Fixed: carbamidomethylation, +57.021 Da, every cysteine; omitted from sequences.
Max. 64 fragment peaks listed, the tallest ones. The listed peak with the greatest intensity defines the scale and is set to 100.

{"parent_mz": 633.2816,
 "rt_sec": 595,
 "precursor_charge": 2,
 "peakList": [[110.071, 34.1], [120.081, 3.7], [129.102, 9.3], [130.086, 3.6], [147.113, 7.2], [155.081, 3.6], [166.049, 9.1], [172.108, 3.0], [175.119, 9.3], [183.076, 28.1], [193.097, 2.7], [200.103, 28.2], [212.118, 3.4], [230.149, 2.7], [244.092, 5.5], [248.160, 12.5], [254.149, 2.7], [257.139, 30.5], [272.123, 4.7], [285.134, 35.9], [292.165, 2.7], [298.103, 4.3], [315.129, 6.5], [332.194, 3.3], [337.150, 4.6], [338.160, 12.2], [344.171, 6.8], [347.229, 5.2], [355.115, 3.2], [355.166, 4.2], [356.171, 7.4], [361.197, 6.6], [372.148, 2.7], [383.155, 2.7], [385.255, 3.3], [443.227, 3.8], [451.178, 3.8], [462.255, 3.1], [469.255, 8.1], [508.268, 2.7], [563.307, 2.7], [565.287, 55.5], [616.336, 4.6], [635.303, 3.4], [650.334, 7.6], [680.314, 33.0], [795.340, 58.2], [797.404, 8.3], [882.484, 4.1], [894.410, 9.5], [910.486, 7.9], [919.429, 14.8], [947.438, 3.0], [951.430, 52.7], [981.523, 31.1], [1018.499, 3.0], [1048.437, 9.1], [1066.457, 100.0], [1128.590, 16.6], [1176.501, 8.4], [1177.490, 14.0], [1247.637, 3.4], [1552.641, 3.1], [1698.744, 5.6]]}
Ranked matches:
- AQDGVDDGFWR (99%)
Chemical formula: C55H76N16O19 | Error: +1.1 ppm | Intensity explained: 57%
Assignments: 1066.457: y9, 795.340: y6, 565.287: y4, 951.430: y8, 680.314: y5, 200.103: b2, 183.076: b2-NH3, 1177.490: y10-NH3, 894.410: y7, 175.119: y1, 1048.437: y9-H2O, 1176.501: y10-H2O, 344.171: y2-NH3, 361.197: y2, 315.129: b3, 244.092: int. QD, 272.123: int. DGV, 298.103: b3-NH3, 120.081: imm. F, 172.108: a2, 508.268: y3, 372.148: b4

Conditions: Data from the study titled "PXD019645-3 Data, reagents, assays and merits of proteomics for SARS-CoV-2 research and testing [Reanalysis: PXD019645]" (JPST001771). Sample details: material: cells. Proteins were subjected to digestion with trypsin. For these measurements the instrument was Orbitrap Fusion Lumos.